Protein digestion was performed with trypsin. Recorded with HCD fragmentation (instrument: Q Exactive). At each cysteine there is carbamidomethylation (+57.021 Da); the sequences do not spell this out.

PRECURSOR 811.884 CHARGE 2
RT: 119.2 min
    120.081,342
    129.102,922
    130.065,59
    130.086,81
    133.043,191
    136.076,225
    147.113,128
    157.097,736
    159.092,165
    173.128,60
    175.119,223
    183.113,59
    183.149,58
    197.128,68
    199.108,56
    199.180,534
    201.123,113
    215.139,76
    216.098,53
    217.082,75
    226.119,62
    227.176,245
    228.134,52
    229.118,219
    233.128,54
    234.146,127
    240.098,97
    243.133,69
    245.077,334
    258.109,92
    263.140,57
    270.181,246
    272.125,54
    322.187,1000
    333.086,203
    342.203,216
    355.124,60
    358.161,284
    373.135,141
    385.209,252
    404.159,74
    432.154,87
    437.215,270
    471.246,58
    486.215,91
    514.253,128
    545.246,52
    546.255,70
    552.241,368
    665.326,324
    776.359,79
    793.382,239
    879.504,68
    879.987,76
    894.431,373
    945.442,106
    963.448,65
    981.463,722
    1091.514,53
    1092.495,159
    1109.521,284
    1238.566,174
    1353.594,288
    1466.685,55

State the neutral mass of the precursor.
Neutral mass = 2 × (m/z − 1.00728) = 1621.753 Da.

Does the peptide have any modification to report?
Yes, the peptide has carbamylation on the N-terminus.

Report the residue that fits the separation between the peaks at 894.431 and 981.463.
The separation is 87.032, consistent with serine (S) at residue mass 87.032.

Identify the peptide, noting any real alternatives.
(carb)-LLDEQSTQIDDFR - very likely, 90%

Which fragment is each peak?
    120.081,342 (imm F)
    129.102,922 (a(1))
    130.065,59 (?)
    130.086,81 (?)
    133.043,191 (?)
    136.076,225 (?)
    147.113,128 (?)
    157.097,736 (b(1))
    159.092,165 (?)
    173.128,60 (?)
    175.119,223 (y(1))
    183.113,59 (?)
    183.149,58 (?)
    197.128,68 (?)
    199.108,56 (?)
    199.180,534 (?)
    201.123,113 (internal LD-CO)
    215.139,76 (?)
    216.098,53 (internal QS)
    217.082,75 (internal DE-CO)
    226.119,62 (?)
    227.176,245 (?)
    228.134,52 (?)
    229.118,219 (internal LD)
    233.128,54 (?)
    234.146,127 (?)
    240.098,97 (internal EQ-H2O)
    243.133,69 (?)
    245.077,334 (internal DE)
    258.109,92 (internal EQ)
    263.140,57 (?)
    270.181,246 (b(2))
    272.125,54 (?)
    322.187,1000 (y(2))
    333.086,203 (?)
    342.203,216 (?)
    355.124,60 (internal DEQ-H2O)
    358.161,284 (internal LDE)
    373.135,141 (internal DEQ)
    385.209,252 (b(3))
    404.159,74 (?)
    432.154,87 (?)
    437.215,270 (y(3))
    471.246,58 (?)
    486.215,91 (?)
    514.253,128 (b(4))
    545.246,52 (?)
    546.255,70 (y(9)-H2O++)
    552.241,368 (y(4))
    665.326,324 (y(5))
    776.359,79 (y(6)-NH3)
    793.382,239 (y(6))
    879.504,68 (?)
    879.987,76 (?)
    894.431,373 (y(7))
    945.442,106 (?)
    963.448,65 (y(8)-H2O)
    981.463,722 (y(8))
    1091.514,53 (y(9)-H2O)
    1092.495,159 (y(9)-NH3)
    1109.521,284 (y(9))
    1238.566,174 (y(10))
    1353.594,288 (y(11))
    1466.685,55 (y(12))

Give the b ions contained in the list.
b1, b2, b3 and b4.

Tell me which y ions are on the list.
y1, y2, y3, y4, y5, y6, y7, y8, y9, y10, y11 and y12.

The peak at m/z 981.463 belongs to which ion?
For m/z 981.463, the assignment is y(8): the last 8 residues (STQIDDFR), charge 1+.

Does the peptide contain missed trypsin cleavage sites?
No, none.